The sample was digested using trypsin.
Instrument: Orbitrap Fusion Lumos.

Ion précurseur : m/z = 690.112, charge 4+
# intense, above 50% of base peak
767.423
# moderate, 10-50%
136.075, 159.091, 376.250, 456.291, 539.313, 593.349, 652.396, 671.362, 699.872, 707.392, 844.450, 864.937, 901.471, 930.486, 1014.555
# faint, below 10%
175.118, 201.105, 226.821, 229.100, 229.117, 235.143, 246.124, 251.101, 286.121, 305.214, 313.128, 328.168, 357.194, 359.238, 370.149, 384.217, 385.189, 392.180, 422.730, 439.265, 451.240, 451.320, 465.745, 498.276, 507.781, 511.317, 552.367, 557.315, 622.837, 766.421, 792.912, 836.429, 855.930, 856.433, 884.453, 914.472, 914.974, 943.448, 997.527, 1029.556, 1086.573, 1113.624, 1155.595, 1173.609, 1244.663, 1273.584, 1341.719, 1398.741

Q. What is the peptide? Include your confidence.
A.
1. (tmtpro)-AYIDYVGSWGPMVLGHNHPAIR, 99%

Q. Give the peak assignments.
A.
- immonium Y, 136.08
- immonium W, 159.09
- y1, 175.12
- internal-PM-CO, 201.11
- internal-PM, 229.10
- internal-ID, 229.12
- internal-GPM, 286.12
- whole tag, 305.21
- internal-PMV, 328.17
- y3, 359.24
- b1, 376.25
- internal-GPMV, 385.19
- internal-YID, 392.18
- y7(2+), 422.73
- y4-NH3, 439.27
- y8(2+), 451.24
- y4, 456.29
- internal-PMVLG, 498.28
- y9(2+), 507.78
- a2, 511.32
- b2, 539.31
- y10(2+), 557.32
- y5, 593.35
- y11(2+), 622.84
- b3, 652.40
- y12(2+), 671.36
- y13(2+), 699.87
- y6, 707.39
- b4, 767.42
- y14(2+), 792.91
- y15(2+), 836.43
- y7, 844.45
- y16-H2O(2+), 855.93
- y16-H2O(2+)+i, 856.43
- y16(2+), 864.94
- y8-NH3, 884.45
- y8, 901.47
- y17(2+), 914.47
- y17(2+)+i, 914.97
- b5, 930.49
- y9-NH3, 997.53
- y9, 1014.56
- b6, 1029.56
- b7, 1086.57
- y10, 1113.62
- b8-H2O, 1155.60
- b8, 1173.61
- y11, 1244.66
- y12, 1341.72
- y13, 1398.74